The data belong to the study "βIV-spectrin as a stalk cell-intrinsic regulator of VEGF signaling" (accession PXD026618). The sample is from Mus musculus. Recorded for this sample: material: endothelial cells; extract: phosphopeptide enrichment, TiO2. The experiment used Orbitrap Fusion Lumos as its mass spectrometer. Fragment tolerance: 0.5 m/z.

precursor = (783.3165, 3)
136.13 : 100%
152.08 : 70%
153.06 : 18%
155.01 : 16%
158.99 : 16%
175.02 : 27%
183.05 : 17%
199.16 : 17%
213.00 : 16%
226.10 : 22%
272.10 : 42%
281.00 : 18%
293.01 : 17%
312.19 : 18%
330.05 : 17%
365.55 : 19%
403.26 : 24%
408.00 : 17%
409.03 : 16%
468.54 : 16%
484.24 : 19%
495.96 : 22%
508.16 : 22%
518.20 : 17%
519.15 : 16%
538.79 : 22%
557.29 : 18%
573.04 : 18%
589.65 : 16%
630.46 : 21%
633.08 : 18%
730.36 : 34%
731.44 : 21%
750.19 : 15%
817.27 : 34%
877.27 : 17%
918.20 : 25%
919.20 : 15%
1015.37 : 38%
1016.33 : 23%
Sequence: none found
Observed mass: 2346.928 Da